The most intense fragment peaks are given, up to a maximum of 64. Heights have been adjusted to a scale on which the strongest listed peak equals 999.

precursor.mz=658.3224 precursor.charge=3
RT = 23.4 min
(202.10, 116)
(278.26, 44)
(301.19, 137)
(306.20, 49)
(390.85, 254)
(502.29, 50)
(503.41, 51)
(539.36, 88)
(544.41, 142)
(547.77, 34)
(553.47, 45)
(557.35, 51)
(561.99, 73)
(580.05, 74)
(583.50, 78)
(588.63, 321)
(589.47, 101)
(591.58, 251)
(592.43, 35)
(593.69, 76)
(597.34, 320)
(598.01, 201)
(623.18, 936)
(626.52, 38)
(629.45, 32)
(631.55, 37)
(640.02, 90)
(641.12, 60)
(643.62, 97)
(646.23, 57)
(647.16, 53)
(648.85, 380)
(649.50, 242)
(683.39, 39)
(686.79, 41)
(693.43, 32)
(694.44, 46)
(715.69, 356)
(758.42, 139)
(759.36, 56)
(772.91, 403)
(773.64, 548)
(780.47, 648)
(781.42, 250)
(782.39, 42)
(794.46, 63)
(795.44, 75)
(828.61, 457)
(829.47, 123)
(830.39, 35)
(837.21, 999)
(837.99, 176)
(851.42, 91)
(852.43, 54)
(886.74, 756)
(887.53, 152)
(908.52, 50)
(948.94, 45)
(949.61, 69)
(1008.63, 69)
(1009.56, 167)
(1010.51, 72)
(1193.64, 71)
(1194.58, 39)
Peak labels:
b_2: 202.10
b_3: 301.19
b_5 or y_10 2+: 544.41
b_11 2+: 561.99
b_12-H2O 2+: 588.63
y_17 3+: 591.58
b_12 2+: 597.34
y_5: 626.52
y_12 2+: 643.62
y_6: 683.39
y_14 2+: 715.69
y_15 2+: 772.91
y_7: 780.47
y_7 M+1: 781.42
y_16 2+: 837.21
y_8: 851.42
y_8 M+1: 852.43
y_17 2+: 886.74
b_12: 1193.64
b_12 M+1: 1194.58
Top candidate: SNVQDGSVVHVAPGGYC(cam)VK [0.99]
Molecular formula: C84H133N25O28S; Mass error: -1.0 ppm; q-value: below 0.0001; Precursor neutral mass: 1971.945 Da; Residues whose order the peaks leave open: S1-N2, G6-S7, V8-V11, G15-K19

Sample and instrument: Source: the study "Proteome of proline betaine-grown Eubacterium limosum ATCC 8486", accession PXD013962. Biological source: Eubacterium limosum. The digest was prepared with trypsin. Acquisition instrument: Orbitrap Fusion. The fragment scans are low resolution (about ±0.5 m/z).